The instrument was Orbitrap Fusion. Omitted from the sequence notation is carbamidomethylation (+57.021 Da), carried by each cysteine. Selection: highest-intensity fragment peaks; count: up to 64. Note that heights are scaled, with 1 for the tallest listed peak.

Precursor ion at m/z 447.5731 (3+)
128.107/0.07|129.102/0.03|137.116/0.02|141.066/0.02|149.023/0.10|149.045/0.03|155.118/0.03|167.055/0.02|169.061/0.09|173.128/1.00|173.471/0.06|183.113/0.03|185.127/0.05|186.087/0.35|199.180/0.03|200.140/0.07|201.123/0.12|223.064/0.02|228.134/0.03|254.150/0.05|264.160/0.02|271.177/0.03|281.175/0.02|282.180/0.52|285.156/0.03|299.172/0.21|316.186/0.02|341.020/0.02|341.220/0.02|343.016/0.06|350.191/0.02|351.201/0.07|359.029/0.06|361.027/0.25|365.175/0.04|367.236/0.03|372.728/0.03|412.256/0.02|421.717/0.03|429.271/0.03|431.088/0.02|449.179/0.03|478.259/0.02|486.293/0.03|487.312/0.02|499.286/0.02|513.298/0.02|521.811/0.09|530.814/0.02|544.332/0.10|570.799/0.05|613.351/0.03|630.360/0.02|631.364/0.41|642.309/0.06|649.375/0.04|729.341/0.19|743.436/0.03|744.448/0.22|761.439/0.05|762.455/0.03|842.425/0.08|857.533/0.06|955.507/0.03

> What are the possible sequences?
TVANLLSGK(+8.01)S(+79.97)PR(+10.01)
Reliability: secure, 99%

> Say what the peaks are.
- 173.128: a2
- 183.113: b2-H2O
- 185.127: y1
- 186.087: internal AN
- 200.140: internal NL-CO
- 201.123: b2
- 228.134: internal NL
- 254.150: b3-H2O
- 281.175: internal SGK(+8.01)
- 282.180: y2
- 285.156: internal VAN
- 299.172: internal ANL
- 316.186: y6-H3PO4^2
- 341.220: internal NLL
- 351.201: y3-H3PO4
- 365.175: y6^2
- 372.728: y7-H3PO4^2
- 412.256: internal ANLL
- 421.717: y7^2
- 429.271: y8-H3PO4^2
- 449.179: y3
- 478.259: y8^2
- 486.293: y9-H3PO4^2
- 487.312: y4-H3PO4
- 499.286: b5
- 521.811: y10-H3PO4^2
- 544.332: y5-H3PO4
- 570.799: y10^2
- 631.364: y6-H3PO4
- 642.309: y5
- 729.341: y6
- 744.448: y7-H3PO4
- 842.425: y7
- 857.533: y8-H3PO4
- 955.507: y8